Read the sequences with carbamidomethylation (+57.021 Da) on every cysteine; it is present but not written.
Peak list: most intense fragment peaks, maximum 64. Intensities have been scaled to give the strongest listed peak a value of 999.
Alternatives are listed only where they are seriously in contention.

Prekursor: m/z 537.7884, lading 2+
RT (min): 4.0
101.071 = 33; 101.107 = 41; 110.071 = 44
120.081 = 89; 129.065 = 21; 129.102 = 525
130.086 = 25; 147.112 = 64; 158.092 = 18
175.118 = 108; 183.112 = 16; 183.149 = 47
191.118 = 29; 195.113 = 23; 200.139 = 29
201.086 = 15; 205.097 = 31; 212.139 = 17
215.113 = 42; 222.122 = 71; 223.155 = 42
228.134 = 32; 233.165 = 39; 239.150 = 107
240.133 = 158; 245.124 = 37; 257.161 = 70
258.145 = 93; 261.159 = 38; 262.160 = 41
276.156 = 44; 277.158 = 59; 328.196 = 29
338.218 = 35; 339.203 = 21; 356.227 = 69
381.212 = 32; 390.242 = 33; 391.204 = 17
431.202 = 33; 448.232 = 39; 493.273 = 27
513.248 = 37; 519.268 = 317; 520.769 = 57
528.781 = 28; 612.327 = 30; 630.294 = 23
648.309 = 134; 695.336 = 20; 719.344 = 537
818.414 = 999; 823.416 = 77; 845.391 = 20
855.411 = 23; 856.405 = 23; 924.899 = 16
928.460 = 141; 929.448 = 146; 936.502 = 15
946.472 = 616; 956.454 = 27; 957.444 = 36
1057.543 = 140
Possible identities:
  KQVAEAWSR 99%
Mods: none
Elemental formula: C47H75N15O14
Error: +0.4 ppm
Share of listed intensity explained: 65%
Backbone bonds with an ion: 7 of 8
Ions assigned: 101.071 immonium Q | 101.107 a1 | 158.092 y1-NH3 | 175.118 y1 | 200.139 int QV-CO | 201.086 int AE | 228.134 int QV | 239.150 b2-H2O | 240.133 b2-NH3 | 245.124 y2-NH3 | 257.161 b2 | 338.218 b3-H2O | 339.203 b3-NH3 | 356.227 b3 | 431.202 y3-NH3 | 448.232 y3 | 519.268 y4 | 528.781 prec-H2O++ | 630.294 y5-H2O | 648.309 y5 | 719.344 y6 | 818.414 y7 | 928.460 y8-H2O | 929.448 y8-NH3 | 946.472 y8

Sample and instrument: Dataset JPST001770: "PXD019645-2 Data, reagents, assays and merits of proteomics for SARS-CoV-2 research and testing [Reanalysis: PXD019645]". Proteolysis: trypsin. The instrument used was Orbitrap Fusion Lumos.